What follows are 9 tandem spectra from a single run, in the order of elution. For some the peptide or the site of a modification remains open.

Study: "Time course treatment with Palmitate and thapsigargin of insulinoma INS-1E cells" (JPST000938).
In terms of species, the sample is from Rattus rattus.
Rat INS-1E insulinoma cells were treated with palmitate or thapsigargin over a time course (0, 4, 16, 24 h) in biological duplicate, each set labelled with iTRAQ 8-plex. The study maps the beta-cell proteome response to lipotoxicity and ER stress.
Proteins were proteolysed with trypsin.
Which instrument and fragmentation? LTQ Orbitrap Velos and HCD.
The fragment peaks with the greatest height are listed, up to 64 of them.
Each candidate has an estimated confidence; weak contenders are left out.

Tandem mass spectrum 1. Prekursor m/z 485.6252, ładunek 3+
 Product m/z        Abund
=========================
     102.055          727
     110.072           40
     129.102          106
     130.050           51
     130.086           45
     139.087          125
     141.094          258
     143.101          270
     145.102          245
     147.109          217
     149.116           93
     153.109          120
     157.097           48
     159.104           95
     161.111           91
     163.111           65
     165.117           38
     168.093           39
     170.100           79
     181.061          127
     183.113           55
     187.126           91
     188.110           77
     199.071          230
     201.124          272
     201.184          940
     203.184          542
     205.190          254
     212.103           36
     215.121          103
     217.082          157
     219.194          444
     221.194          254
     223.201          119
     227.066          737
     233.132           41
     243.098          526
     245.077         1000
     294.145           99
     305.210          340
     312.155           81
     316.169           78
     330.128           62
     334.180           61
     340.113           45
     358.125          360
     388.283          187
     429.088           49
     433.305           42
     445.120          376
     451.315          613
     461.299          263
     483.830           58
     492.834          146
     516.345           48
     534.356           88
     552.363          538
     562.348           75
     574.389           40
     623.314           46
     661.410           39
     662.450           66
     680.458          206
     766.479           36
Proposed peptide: no confident match
Neutral mass: 1453.854 Da

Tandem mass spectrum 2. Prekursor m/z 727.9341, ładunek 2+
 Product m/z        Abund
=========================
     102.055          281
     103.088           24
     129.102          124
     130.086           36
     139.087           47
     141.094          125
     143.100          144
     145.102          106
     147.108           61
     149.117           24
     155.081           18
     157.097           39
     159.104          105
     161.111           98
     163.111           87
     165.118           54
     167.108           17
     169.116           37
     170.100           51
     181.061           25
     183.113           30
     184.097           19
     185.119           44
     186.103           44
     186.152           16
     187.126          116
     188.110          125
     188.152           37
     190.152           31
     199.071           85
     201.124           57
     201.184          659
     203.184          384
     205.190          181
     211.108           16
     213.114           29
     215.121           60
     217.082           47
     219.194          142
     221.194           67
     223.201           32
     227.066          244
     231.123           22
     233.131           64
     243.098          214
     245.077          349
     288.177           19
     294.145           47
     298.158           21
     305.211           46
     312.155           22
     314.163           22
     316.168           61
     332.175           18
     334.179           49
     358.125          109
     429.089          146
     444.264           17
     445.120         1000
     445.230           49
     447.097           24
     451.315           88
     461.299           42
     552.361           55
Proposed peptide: [Acetyl]-AEDIK[iTRAQ8plex]TK[iTRAQ8plex] - more likely than not
Neutral mass: 1453.854 Da
Peaks accounted for: 451.315 y(1), 552.361 y(2), 243.098 b(2), 358.125 b(3), 102.055 E immonium, 305.211 whole tag

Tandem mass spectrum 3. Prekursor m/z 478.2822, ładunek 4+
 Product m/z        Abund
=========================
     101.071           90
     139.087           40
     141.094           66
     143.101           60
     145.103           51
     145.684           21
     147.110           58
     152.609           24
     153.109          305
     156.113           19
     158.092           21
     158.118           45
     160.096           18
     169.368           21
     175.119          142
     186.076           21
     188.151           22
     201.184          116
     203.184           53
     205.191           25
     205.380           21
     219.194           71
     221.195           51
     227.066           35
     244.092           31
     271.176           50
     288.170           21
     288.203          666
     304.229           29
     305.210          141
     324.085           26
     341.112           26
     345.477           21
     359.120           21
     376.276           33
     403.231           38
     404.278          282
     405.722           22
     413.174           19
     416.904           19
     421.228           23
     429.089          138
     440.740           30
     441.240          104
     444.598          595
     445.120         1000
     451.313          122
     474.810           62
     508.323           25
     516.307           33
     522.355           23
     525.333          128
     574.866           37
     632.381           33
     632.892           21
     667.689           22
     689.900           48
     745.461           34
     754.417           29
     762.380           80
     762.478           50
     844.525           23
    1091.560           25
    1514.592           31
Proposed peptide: [iTRAQ8plex]-VQDDVTK[iTRAQ8plex]LDLR - almost certain
Neutral mass: 1909.100 Da | Order taken from the database: none
Peaks accounted for: 175.119 y(1), 288.203 y(2), 403.231 y(3), 516.307 y(4), 474.810 y(5)^2+, 525.333 y(6)^2+, 574.866 y(7)^2+, 632.381 y(8)^2+, 689.900 y(9)^2+, 404.278 b(1), 762.380 b(4), 158.092 y(1)-NH3, 271.176 y(2)-NH3, 359.120 int QDD, 101.071 Q immonium, 305.210 whole tag, 632.892 y(8)^2+ iso1

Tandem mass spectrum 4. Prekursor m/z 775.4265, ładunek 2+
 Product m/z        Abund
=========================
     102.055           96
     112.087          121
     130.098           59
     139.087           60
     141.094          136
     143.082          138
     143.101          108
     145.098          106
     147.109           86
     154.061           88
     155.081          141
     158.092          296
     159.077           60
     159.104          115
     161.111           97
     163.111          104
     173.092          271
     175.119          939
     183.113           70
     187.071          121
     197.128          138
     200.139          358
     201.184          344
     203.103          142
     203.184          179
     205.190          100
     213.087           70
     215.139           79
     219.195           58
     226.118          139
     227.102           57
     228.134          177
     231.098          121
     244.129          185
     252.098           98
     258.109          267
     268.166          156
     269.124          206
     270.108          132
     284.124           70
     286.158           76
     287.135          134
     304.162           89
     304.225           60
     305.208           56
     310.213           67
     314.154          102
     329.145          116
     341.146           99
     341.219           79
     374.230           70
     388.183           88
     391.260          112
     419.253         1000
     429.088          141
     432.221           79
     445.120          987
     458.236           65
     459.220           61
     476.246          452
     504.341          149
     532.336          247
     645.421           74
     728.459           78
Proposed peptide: [iTRAQ8plex]-NLLTAAADATER - almost certain
Protein: ATP-binding cassette sub-family D member 1 (Abcd1, D3ZHR2) | Neutral mass: 1548.838 Da | Order taken from the database: T4-D8, A9-T10
Peaks accounted for: 175.119 y(1), 304.162 y(2), 476.246 y(4), 419.253 b(1), 532.336 b(2), 645.421 b(3), 158.092 y(1)-NH3, 287.135 y(2)-NH3, 388.183 y(3)-NH3, 458.236 y(4)-H2O, 459.220 y(4)-NH3, 728.459 b(4)-H2O, 391.260 a(1), 504.341 a(2), 226.118 int TAA-H2O, 244.129 int TAA, 258.109 int AAD, 329.145 int AAAD, 102.055 E immonium, 112.087 R-NH3 immonium, 305.208 whole tag

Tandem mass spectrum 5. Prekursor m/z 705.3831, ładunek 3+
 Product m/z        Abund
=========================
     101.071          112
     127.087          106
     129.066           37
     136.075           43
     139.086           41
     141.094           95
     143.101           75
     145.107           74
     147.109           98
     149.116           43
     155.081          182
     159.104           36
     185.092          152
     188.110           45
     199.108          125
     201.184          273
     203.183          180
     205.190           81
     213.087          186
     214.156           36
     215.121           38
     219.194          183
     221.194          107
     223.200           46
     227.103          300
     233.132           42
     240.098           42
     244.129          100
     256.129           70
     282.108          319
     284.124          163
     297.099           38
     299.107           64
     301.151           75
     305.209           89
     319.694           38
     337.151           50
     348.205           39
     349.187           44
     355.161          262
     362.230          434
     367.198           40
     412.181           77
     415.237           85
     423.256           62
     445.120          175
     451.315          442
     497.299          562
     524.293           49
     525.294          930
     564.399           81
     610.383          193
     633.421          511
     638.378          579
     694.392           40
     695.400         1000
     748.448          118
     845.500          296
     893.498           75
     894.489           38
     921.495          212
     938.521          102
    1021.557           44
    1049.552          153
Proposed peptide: unidentified
Neutral mass: 2113.127 Da

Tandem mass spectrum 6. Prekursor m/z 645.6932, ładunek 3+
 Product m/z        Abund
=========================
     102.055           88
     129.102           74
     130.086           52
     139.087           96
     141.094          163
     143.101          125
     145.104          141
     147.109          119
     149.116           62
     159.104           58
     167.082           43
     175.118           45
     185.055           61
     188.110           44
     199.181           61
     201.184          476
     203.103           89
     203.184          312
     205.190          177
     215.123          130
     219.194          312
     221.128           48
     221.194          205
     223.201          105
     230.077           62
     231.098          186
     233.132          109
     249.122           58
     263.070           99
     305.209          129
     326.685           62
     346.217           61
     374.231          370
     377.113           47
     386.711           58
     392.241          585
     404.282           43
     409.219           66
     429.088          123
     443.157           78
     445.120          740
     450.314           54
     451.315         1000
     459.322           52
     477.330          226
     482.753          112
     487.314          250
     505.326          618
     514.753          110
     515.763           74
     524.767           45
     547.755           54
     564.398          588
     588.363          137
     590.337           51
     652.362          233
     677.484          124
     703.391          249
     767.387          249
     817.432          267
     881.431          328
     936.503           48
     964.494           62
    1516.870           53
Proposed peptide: [iTRAQ8plex]-SIM[Oxidation]DNFTEIIK[iTRAQ8plex] - almost certain
Neutral mass: 1934.058 Da | Order taken from the database: F6-E8
Peaks accounted for: 451.315 y(1), 564.398 y(2), 677.484 y(3), 392.241 b(1), 505.326 b(2), 652.362 b(3), 767.387 b(4), 881.431 b(5), 487.314 b(2)-H2O, 588.363 b(3)-CH4SO, 703.391 b(4)-CH4SO, 817.432 b(5)-CH4SO, 964.494 b(6)-CH4SO, 477.330 a(2), 377.113 int M[Oxidation]DN, 102.055 E immonium, 305.209 whole tag

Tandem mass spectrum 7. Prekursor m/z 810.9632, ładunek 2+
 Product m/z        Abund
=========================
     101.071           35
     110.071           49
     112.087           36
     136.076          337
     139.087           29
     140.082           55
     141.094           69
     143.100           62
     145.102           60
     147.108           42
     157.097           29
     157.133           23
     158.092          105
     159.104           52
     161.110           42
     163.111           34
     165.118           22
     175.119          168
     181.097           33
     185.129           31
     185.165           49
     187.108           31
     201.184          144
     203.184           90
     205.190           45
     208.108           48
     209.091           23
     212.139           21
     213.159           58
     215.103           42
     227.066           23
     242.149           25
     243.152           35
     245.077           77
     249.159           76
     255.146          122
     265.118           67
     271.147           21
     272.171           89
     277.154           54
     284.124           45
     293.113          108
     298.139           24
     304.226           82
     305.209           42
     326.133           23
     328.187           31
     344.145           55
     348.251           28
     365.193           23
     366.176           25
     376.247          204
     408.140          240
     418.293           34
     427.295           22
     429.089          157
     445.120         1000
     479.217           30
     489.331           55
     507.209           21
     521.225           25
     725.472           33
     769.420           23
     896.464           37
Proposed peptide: [iTRAQ8plex]-ALYEDVILQPR - almost certain
Protein: E1A-binding protein p400 (Ep400, A0A0G2JU09) | Neutral mass: 1619.912 Da | Order taken from the database: Y3-D5, V6-Q9
Peaks accounted for: 175.119 y(1), 272.171 y(2), 725.472 y(6), 376.247 b(1), 489.331 b(2), 896.464 b(5), 158.092 y(1)-NH3, 255.146 y(2)-NH3, 348.251 a(1), 326.133 int EDV-H2O, 328.187 int DVI, 344.145 int EDV, 408.140 int YED, 507.209 int YEDV, 521.225 int LYED, 101.071 Q immonium, 112.087 R-NH3 immonium, 136.076 Y immonium, 305.209 whole tag

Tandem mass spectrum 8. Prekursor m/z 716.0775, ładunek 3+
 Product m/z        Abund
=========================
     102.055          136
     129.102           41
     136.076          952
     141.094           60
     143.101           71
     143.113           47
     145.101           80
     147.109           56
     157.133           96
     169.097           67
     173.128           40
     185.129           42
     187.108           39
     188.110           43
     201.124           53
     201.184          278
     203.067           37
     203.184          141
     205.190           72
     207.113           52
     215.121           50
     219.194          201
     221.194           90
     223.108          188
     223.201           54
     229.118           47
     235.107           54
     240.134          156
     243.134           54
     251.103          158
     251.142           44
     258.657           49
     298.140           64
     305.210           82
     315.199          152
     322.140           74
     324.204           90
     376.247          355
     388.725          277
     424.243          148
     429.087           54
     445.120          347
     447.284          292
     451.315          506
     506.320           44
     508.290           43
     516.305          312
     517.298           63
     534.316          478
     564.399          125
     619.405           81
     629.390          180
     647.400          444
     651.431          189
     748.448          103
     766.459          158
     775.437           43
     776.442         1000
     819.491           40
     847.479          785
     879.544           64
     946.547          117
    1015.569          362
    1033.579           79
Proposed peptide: [iTRAQ8plex]-AASLEAVSYAIDSLK[iTRAQ8plex] - almost certain
Protein: Molybdopterin synthase catalytic subunit (Mocs2, Q6AY59) | Neutral mass: 2145.211 Da | Order taken from the database: Y9-A10
Peaks accounted for: 451.315 y(1), 564.399 y(2), 651.431 y(3), 766.459 y(4), 879.544 y(5), 376.247 b(1), 447.284 b(2), 534.316 b(3), 647.400 b(4), 776.442 b(5), 847.479 b(6), 946.547 b(7), 1033.579 b(8), 748.448 y(4)-H2O, 516.305 b(3)-H2O, 629.390 b(4)-H2O, 1015.569 b(8)-H2O, 506.320 a(3), 619.405 a(4), 819.491 a(6), 157.133 int AI-CO, 169.097 int VS-H2O, 173.128 int SL-CO, 185.129 int AI, 187.108 int VS, 201.124 int SL, 203.067 int DS, 207.113 int YA-CO, 223.108 int SY-CO, 229.118 int ID, 235.107 int YA, 243.134 int LE, 251.103 int SY, 322.140 int SYA, 102.055 E immonium, 136.076 Y immonium, 305.210 whole tag

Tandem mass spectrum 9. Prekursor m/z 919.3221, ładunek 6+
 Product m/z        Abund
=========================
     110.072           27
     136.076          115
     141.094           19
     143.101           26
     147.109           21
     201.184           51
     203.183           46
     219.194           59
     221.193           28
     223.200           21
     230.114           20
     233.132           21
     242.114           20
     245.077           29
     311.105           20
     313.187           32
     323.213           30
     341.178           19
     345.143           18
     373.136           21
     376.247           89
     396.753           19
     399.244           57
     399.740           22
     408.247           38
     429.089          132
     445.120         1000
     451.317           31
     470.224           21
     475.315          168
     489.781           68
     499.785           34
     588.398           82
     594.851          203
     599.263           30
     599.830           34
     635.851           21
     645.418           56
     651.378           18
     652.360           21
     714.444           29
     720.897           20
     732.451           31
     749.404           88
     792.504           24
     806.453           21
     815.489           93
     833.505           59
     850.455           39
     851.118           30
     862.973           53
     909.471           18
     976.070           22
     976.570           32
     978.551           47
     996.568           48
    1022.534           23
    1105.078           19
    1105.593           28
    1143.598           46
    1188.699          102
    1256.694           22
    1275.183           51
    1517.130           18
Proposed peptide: no confident match
Neutral mass: 5509.889 Da